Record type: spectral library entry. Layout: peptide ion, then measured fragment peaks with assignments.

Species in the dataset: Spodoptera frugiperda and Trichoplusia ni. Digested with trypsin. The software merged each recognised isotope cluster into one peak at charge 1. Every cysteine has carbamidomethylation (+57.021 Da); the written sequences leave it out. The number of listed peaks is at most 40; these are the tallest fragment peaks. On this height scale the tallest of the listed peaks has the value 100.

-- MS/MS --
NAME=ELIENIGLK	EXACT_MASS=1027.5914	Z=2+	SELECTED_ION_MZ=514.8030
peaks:
(120.080,3)
(129.102,9) <y_1-H2O>
(130.086,5) <y_1-NH3>
(147.113,15) <y_1>
(158.045,4)
(175.119,17)
(197.129,27)
(199.181,3)
(215.139,51) <a_2>
(216.140,4) <a_2 isotope>
(225.123,9) <b_2-H2O>
(241.083,3)
(243.134,19) <b_2>
(259.093,13)
(260.196,5) <y_2>
(269.125,3)
(287.087,12)
(293.779,2)
(310.213,5)
(314.994,2)
(317.218,24) <y_3>
(357.174,4)
(393.739,4) <y_7^2+>
(396.186,3)
(408.125,2)
(421.255,3)
(425.237,3)
(430.303,5) <y_4>
(497.269,5)
(527.289,3)
(544.348,34) <y_5>
(577.341,3)
(618.341,3)
(625.181,3)
(655.373,16) <y_6-H2O>
(673.389,100) <y_6>
(716.415,3)
(786.473,71) <y_7>
(813.472,19)
(921.492,3)
Posterior probability: 0.99

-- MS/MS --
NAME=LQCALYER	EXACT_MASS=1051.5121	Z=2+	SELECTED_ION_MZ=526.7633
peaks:
(129.102,5)
(131.118,16)
(135.541,2)
(136.076,3) <immonium Y>
(143.082,2)
(147.113,3)
(150.006,2)
(161.092,10)
(175.120,9) <y_1>
(178.236,6)
(187.108,3)
(187.685,2)
(189.086,4)
(199.180,4)
(225.124,3) <b_2-NH3>
(227.150,3)
(228.098,5)
(242.149,15) <b_2>
(246.109,3)
(343.108,3)
(347.073,3)
(448.252,31)
(461.219,12) <y_7-H2O^2+>
(467.226,10) <y_3>
(477.737,4)
(537.272,3)
(561.339,13)
(580.311,5) <y_4>
(595.065,3)
(651.343,19) <y_5>
(675.383,18)
(807.424,4)
(811.378,100) <y_6>
(825.385,5)
(863.443,31)
(865.464,4)
(922.420,16)
(938.481,4)
(939.453,10)
(950.473,8)
Posterior probability: 0.99

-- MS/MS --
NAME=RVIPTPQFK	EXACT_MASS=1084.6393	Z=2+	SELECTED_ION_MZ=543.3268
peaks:
(120.081,6) <immonium F>
(129.102,6) <y_1-H2O>
(130.086,3) <y_1-NH3>
(136.076,33)
(147.113,7) <y_1>
(159.113,2)
(175.119,5)
(178.236,1)
(215.140,1)
(226.118,5)
(249.160,55)
(277.154,10) <y_2-NH3>
(288.203,26)
(294.181,12) <y_2>
(341.268,3) <a_3>
(369.261,7) <b_3>
(403.231,2)
(519.295,6) <y_4>
(523.341,3)
(534.322,3) <parent-H2O^2+>
(539.368,3) <a_5>
(549.352,3) <b_5-H2O>
(567.363,23) <b_5>
(623.320,4)
(658.286,3)
(680.337,33)
(717.395,4) <y_6>
(764.477,8) <a_7>
(791.370,9)
(792.482,20) <b_7>
(809.379,100)
(810.551,1)
(911.547,8) <y_8-H2O>
(922.463,9)
(939.542,5) <b_8>
(940.560,1)
(1027.619,3)
(1068.624,9)
(1085.651,92) <parent>
(1443.661,5)
Posterior probability: 0.95